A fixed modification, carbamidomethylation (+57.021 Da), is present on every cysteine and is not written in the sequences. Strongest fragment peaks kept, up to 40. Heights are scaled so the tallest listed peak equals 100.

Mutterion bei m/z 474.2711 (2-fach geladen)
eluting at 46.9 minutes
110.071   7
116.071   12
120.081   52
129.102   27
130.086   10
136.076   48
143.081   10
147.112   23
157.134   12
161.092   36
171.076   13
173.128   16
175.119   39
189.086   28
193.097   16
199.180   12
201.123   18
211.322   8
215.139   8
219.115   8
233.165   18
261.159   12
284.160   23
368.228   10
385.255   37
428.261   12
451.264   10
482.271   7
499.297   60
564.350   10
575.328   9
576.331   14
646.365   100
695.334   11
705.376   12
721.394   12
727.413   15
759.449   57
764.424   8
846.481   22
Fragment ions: 175.12 -> y1, 385.26 -> y3, 499.30 -> y4, 646.37 -> y5, 759.45 -> y6, 846.48 -> y7, 189.09 -> b2, 368.23 -> y3-17, 482.27 -> y4-17, 171.08 -> b2-18, 284.16 -> b3-18, 161.09 -> a2, 173.13 -> internal-SL-28, 201.12 -> internal-SL, 233.17 -> internal-LF-28, 261.16 -> internal-LF, 120.08 -> imm(F)
First choice: TSLFNPIR, probability 0.99
Explained intensity: 63% | Cleavages seen: 6 of 7 | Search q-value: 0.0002

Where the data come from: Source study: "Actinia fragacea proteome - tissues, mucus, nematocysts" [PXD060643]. Sample: Actinia fragacea. Sample details: material: nematocysts; extract: SDT buffer protein extract, trypsin digest. Digestion enzyme: trypsin. The peptides were measured on Q Exactive HF.